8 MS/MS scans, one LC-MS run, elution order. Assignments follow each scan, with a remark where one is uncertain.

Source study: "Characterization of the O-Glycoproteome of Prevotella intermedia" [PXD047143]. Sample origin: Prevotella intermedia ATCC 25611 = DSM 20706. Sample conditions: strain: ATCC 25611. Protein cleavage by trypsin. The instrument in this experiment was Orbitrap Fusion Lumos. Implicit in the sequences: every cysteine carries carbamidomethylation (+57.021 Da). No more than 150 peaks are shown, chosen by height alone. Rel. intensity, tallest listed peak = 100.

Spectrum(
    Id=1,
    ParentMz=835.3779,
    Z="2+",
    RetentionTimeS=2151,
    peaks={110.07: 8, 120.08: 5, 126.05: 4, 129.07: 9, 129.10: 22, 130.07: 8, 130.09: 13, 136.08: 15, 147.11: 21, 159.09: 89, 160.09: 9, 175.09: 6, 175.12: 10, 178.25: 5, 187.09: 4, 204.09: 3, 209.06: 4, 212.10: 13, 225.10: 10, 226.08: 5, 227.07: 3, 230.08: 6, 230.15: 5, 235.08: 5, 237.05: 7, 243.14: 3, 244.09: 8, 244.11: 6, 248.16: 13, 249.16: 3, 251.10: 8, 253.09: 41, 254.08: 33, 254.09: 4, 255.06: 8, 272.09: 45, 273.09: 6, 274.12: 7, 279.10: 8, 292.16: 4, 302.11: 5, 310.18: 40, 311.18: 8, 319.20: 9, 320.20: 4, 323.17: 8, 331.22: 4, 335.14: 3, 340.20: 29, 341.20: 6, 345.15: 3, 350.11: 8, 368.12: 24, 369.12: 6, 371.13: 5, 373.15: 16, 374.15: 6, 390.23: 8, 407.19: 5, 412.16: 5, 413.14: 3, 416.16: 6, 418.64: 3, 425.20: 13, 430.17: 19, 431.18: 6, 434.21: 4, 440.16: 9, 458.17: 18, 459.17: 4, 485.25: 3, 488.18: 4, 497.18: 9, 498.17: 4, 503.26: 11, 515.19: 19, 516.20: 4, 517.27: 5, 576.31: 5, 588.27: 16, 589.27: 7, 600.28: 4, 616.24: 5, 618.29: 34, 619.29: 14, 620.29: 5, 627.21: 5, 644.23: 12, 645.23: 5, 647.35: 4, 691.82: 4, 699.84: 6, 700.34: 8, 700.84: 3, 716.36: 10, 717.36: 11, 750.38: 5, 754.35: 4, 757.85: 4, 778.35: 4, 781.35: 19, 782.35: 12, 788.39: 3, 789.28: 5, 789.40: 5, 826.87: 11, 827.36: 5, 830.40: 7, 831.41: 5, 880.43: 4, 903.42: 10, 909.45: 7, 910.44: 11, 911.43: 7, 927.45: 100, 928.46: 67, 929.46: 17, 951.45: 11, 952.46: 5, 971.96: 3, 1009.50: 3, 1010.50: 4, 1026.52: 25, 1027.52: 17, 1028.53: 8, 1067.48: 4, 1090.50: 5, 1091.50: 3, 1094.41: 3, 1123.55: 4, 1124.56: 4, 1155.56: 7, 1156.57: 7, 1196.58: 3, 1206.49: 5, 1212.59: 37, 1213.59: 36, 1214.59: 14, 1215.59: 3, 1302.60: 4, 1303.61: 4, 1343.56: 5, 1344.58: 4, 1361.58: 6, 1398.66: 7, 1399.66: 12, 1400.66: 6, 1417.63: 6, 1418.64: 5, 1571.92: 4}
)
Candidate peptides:
1. (ac)-NDWGEVPNKYDYK, 35%
2. none of these, 65%
Fragment annotation:
- 147.11: y1
- 310.18: y2
- 425.20: y3
- 588.27: y4
- 716.36: y5
- 830.40: y6
- 927.45: y7
- 1026.52: y8
- 1155.56: y9
- 1212.59: y10
- 1398.66: y11
- 699.84: y11++
- 272.09: b2
- 458.17: b3
- 515.19: b4
- 644.23: b5
- 129.10: y1-H2O
- 130.09: y1-NH3
- 292.16: y2-H2O
- 407.19: y3-H2O
- 909.45: y7-H2O
- 910.44: y7-NH3
- 1009.50: y8-NH3
- 254.08: b2-H2O
- 255.06: b2-NH3
- 440.16: b3-H2O
- 497.18: b4-H2O
- 1343.56: b11-NH3
- 129.07: a1
- 244.09: a2
- 430.17: a3
- 616.24: a5
- 826.87: precursor-NH3++
- 212.10: internal PN
- 243.14: internal NK
- 244.11: internal WG
- 251.10: internal YD-CO
- 274.12: internal DW-CO
- 279.10: internal YD
- 302.11: internal DW
- 340.20: internal PNK
- 373.15: internal WGE
- 488.18: internal DWGE
- 503.26: internal PNKY
- 618.29: internal PNKYD
- 781.35: internal PNKYDY
- 136.08: imm Y
- 159.09: imm W
- 160.09: imm W isotope
- 273.09: b2 isotope
- 311.18: y2 isotope
- 341.20: internal PNK isotope
- 374.15: internal WGE isotope
- 431.18: a3 isotope
- 459.17: b3 isotope
- 516.20: b4 isotope
- 589.27: y4 isotope
- 619.29: internal PNKYD isotope
- 620.29: internal PNKYD 2nd isotope
- 645.23: b5 isotope
- 700.34: y11++ isotope
- 700.84: y11++ 2nd isotope
- 782.35: internal PNKYDY isotope
- 831.41: y6 isotope
- 911.43: y7-NH3 isotope
- 928.46: y7 isotope
- 929.46: y7 2nd isotope
- 1010.50: y8-NH3 isotope
- 1027.52: y8 isotope
- 1028.53: y8 2nd isotope
- 1156.57: y9 isotope
- 1213.59: y10 isotope
- 1214.59: y10 2nd isotope
- 1215.59: y10 3rd isotope
- 1344.58: b11-NH3 isotope
- 1399.66: y11 isotope
- 1400.66: y11 2nd isotope

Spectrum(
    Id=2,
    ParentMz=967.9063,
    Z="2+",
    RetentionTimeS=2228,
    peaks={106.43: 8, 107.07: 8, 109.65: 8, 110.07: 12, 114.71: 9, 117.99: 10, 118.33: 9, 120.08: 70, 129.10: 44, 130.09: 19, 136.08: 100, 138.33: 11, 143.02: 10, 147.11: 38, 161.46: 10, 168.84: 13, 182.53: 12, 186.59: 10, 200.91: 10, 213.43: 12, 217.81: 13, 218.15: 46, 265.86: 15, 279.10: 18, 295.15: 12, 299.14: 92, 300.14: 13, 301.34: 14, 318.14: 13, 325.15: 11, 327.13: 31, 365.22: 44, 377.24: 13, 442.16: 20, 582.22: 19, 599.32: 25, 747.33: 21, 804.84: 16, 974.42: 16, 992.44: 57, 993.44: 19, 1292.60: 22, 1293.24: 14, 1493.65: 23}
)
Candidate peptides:
1. YYDSDGNKN(deam)DYSFFAK, 85%
2. none of these, 15%
Fragment annotation:
- 147.11: y1
- 218.15: y2
- 365.22: y3
- 599.32: y5
- 992.44: y8
- 1493.65: y13
- 747.33: y13++
- 804.84: y14++
- 327.13: b2
- 442.16: b3
- 129.10: y1-H2O
- 130.09: y1-NH3
- 974.42: y8-H2O
- 299.14: a2
- 279.10: internal YD
- 295.15: internal FF
- 120.08: imm F
- 136.08: imm Y
- 300.14: a2 isotope
- 993.44: y8 isotope

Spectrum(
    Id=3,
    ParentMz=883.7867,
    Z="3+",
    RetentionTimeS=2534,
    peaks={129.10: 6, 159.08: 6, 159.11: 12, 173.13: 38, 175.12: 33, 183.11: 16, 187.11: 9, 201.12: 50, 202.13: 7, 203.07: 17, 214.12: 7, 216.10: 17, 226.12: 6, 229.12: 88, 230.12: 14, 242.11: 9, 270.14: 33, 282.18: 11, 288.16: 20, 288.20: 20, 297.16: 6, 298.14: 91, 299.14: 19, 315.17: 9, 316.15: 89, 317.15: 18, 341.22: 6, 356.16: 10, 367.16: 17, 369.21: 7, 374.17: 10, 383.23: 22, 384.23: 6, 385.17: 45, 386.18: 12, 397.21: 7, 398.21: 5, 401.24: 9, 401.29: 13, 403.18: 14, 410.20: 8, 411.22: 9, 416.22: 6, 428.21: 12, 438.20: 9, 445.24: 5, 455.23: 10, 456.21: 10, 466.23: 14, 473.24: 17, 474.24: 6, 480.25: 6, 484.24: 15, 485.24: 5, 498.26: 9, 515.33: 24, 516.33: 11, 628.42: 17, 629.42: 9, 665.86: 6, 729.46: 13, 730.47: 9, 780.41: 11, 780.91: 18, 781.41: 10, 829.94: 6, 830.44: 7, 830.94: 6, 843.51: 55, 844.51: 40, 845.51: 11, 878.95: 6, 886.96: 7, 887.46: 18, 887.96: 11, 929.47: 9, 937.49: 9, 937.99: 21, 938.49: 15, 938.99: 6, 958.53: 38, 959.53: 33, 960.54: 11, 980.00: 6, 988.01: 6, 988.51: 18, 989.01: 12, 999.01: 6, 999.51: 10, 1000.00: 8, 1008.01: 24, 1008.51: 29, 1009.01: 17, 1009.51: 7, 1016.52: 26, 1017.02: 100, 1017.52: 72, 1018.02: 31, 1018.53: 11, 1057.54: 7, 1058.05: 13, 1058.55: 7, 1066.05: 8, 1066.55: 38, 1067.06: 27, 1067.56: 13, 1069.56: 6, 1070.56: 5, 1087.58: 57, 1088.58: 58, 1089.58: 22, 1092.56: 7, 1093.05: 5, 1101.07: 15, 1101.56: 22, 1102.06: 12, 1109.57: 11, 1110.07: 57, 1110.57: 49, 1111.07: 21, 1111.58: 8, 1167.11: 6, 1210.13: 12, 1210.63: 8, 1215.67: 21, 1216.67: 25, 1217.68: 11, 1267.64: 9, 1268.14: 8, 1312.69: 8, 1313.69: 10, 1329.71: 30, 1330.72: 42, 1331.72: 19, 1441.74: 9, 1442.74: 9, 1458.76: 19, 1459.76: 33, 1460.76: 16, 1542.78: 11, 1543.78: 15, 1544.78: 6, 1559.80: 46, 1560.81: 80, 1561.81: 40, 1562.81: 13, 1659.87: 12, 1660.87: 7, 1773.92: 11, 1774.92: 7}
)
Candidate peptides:
1. IDSLSVGTTN(deam)VTENKEDNTLNIIR selected as M+2, 90%
Fragment annotation:
- 175.12: y1
- 288.20: y2
- 401.29: y3
- 515.33: y4
- 628.42: y5
- 729.46: y6
- 843.51: y7
- 958.53: y8
- 1087.58: y9
- 1215.67: y10
- 1329.71: y11
- 1458.76: y12
- 1559.80: y13
- 780.41: y13++
- 829.94: y14++
- 1017.02: y18++
- 1066.55: y19++
- 1110.07: y20++
- 1210.13: y22++
- 1267.64: y23++
- 229.12: b2
- 316.15: b3
- 1069.56: y9-H2O
- 1312.69: y11-NH3
- 1441.74: y12-NH3
- 1008.01: y18-H2O++
- 1057.54: y19-H2O++
- 1101.07: y20-H2O++
- 298.14: b3-H2O
- 411.22: b4-H2O
- 498.26: b5-H2O
- 201.12: a2
- 288.16: a3
- 159.08: internal GT
- 159.11: internal SV-CO
- 187.11: internal SV
- 203.07: internal DS
- 216.10: internal NT
- 341.22: internal LNI
- 403.18: internal DSLS
- 473.24: internal TENK
- 202.13: a2 isotope
- 230.12: b2 isotope
- 299.14: b3-H2O isotope
- 317.15: b3 isotope
- 474.24: internal TENK isotope
- 516.33: y4 isotope
- 629.42: y5 isotope
- 730.47: y6 isotope
- 780.91: y13++ isotope
- 781.41: y13++ 2nd isotope
- 830.44: y14++ isotope
- 830.94: y14++ 2nd isotope
- 844.51: y7 isotope
- 845.51: y7 2nd isotope
- 959.53: y8 isotope
- 960.54: y8 2nd isotope
- 1008.51: y18-H2O++ isotope
- 1009.01: y18-H2O++ 2nd isotope
- 1009.51: y18-H2O++ 3rd isotope
- 1017.52: y18++ isotope
- 1018.02: y18++ 2nd isotope
- 1018.53: y18++ 3rd isotope
- 1058.05: y19-H2O++ isotope
- 1058.55: y19-H2O++ 2nd isotope
- 1067.06: y19++ isotope
- 1067.56: y19++ 2nd isotope
- 1070.56: y9-H2O isotope
- 1088.58: y9 isotope
- 1089.58: y9 2nd isotope
- 1101.56: y20-H2O++ isotope
- 1102.06: y20-H2O++ 2nd isotope
- 1110.57: y20++ isotope
- 1111.07: y20++ 2nd isotope
- 1111.58: y20++ 3rd isotope
- 1210.63: y22++ isotope
- 1216.67: y10 isotope
- 1217.68: y10 2nd isotope
- 1268.14: y23++ isotope
- 1313.69: y11-NH3 isotope
- 1330.72: y11 isotope
- 1331.72: y11 2nd isotope
- 1442.74: y12-NH3 isotope
- 1459.76: y12 isotope
- 1460.76: y12 2nd isotope
- 1560.81: y13 isotope
- 1561.81: y13 2nd isotope
- 1562.81: y13 3rd isotope

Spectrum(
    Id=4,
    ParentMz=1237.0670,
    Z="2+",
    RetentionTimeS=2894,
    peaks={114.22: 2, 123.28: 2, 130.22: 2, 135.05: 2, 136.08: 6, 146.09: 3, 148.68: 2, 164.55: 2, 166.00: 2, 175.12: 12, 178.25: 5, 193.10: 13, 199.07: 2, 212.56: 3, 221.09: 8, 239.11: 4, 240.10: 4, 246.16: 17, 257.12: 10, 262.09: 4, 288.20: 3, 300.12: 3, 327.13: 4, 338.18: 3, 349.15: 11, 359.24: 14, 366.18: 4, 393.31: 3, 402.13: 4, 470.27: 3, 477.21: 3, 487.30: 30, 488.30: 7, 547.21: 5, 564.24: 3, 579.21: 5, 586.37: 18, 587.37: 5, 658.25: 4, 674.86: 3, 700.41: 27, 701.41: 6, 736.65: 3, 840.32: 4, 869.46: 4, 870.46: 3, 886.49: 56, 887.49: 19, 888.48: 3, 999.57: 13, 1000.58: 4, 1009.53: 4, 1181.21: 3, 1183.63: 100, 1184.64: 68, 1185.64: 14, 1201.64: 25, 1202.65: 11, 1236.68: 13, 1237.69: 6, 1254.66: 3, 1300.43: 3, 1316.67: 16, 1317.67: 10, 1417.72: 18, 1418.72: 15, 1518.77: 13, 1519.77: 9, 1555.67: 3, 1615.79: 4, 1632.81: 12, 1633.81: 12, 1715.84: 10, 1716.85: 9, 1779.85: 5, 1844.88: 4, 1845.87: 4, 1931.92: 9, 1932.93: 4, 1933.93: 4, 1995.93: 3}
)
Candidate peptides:
1. GYQQTEMNTTDW(ox)IWNVQLAR selected as M+3, 90%
Fragment annotation:
- 175.12: y1
- 246.16: y2
- 359.24: y3
- 487.30: y4
- 586.37: y5
- 700.41: y6
- 886.49: y7
- 999.57: y8
- 1201.64: y9
- 1316.67: y10
- 1417.72: y11
- 1518.77: y12
- 1632.81: y13
- 221.09: b2
- 349.15: b3
- 477.21: b4
- 470.27: y4-NH3
- 869.46: y7-NH3
- 1615.79: y13-NH3
- 193.10: a2
- 257.12: internal QQ
- 136.08: imm Y
- 488.30: y4 isotope
- 587.37: y5 isotope
- 701.41: y6 isotope
- 870.46: y7-NH3 isotope
- 887.49: y7 isotope
- 1000.58: y8 isotope
- 1202.65: y9 isotope
- 1317.67: y10 isotope
- 1418.72: y11 isotope
- 1519.77: y12 isotope
- 1633.81: y13 isotope

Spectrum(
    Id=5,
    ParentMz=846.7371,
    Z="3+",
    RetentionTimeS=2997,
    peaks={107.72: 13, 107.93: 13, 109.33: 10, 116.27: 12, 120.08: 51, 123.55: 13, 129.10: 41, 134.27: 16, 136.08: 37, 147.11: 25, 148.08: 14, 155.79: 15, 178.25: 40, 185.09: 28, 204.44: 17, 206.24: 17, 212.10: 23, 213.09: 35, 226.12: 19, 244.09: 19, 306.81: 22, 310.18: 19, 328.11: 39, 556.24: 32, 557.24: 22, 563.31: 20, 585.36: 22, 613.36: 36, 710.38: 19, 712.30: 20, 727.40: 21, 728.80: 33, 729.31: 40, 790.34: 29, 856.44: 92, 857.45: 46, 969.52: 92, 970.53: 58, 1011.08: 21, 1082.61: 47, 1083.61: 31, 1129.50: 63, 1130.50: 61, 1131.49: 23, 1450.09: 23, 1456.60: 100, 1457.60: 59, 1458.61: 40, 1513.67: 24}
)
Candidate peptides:
1. KE(me)DLLNEIIPDDPNQAYDMYK, 70%
2. KED(me)LLNEIIPDDPNQAYDMYK, 20%
3. none of these, 10%
The fragments leave the site open.
Fragment annotation, taking the likeliest candidate:
- 147.11: y1
- 310.18: y2
- 556.24: y4
- 790.34: y6
- 1129.50: y9
- 1456.60: y12
- 728.80: y12++
- 613.36: b5
- 727.40: b6
- 856.44: b7
- 969.52: b8
- 1082.61: b9
- 129.10: y1-H2O
- 185.09: b3-H2O++
- 710.38: b6-NH3
- 585.36: a5
- 212.10: internal PN
- 213.09: internal PD
- 244.09: internal NE
- 328.11: internal PDD
- 136.08: imm Y
- 557.24: y4 isotope
- 729.31: y12++ isotope
- 857.45: b7 isotope
- 970.53: b8 isotope
- 1083.61: b9 isotope
- 1130.50: y9 isotope
- 1457.60: y12 isotope
- 1458.61: y12 2nd isotope

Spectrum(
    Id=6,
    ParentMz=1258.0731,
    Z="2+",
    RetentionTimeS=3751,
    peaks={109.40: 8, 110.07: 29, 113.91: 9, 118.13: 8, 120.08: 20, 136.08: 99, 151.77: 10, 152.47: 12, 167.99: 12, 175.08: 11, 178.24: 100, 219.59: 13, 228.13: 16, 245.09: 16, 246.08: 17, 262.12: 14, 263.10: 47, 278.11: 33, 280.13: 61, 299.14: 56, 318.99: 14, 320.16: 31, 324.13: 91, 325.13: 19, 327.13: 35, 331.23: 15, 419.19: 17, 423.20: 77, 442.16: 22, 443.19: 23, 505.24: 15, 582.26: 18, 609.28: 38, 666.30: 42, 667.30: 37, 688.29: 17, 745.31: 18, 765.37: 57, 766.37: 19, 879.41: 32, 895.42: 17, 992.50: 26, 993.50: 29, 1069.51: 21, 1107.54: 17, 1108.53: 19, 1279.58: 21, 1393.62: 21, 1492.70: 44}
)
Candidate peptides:
1. DAHVWGVNLDGN(deam)NVNFGVYYNF, 85%
2. DAHVWGVNLDGNN(deam)VNFGVYYNF, 10%
The fragments leave the site open.
Fragment annotation, taking the likeliest candidate:
- 280.13: y2
- 443.19: y3
- 324.13: b3
- 423.20: b4
- 609.28: b5
- 666.30: b6
- 765.37: b7
- 879.41: b8
- 992.50: b9
- 1279.58: b12
- 1393.62: b13
- 1492.70: b14
- 262.12: y2-H2O
- 263.10: y2-NH3
- 688.29: y5-NH3
- 745.31: y6-NH3
- 228.13: internal NL
- 278.11: internal YN
- 299.14: internal YY-CO
- 320.16: internal GVY
- 327.13: internal YY
- 110.07: imm H
- 120.08: imm F
- 136.08: imm Y
- 325.13: b3 isotope
- 667.30: b6 isotope
- 766.37: b7 isotope
- 993.50: b9 isotope

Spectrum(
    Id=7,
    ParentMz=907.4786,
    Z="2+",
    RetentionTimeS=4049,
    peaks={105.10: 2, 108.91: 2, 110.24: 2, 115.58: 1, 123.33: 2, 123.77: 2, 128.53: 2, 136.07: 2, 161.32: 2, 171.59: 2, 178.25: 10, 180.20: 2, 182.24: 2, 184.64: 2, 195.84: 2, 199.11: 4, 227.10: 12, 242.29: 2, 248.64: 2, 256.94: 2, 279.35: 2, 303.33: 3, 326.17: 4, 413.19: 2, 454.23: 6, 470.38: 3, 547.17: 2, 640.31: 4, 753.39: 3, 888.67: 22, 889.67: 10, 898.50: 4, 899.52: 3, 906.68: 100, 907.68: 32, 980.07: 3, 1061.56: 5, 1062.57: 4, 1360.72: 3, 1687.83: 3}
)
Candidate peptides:
1. (+26)-EAVQWLYFGYLSAIK, 40%
2. none of these, 60%
Fragment annotation:
- 898.50: y8
- 1061.56: y9
- 1360.72: y11
- 227.10: b2
- 326.17: b3
- 454.23: b4
- 640.31: b5
- 753.39: b6
- 199.11: a2
- 136.07: imm Y
- 1062.57: y9 isotope

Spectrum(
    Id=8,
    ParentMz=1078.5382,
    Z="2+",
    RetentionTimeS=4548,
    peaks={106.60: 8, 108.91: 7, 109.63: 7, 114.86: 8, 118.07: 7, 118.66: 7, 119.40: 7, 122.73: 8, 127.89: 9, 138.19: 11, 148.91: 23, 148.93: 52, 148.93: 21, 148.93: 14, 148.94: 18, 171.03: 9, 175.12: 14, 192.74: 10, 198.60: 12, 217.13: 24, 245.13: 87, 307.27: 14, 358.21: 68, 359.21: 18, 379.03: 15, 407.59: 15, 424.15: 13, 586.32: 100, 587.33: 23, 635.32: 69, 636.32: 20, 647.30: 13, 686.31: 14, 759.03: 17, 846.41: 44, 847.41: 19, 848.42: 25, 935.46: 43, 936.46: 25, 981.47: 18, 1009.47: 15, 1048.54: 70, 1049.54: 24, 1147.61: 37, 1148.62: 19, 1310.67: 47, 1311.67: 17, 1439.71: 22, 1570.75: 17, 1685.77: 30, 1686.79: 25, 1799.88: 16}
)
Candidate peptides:
1. (+26)-FALLDMEYVLSNVPAYER, 90%
Fragment annotation:
- 175.12: y1
- 635.32: y5
- 848.42: y7
- 935.46: y8
- 1048.54: y9
- 1147.61: y10
- 1310.67: y11
- 1439.71: y12
- 1570.75: y13
- 1685.77: y14
- 245.13: b2
- 358.21: b3
- 586.32: b5
- 846.41: b7
- 1009.47: b8
- 217.13: a2
- 981.47: a8
- 424.15: internal MEY
- 359.21: b3 isotope
- 587.33: b5 isotope
- 636.32: y5 isotope
- 847.41: b7 isotope
- 936.46: y8 isotope
- 1049.54: y9 isotope
- 1148.62: y10 isotope
- 1311.67: y11 isotope
- 1686.79: y14 isotope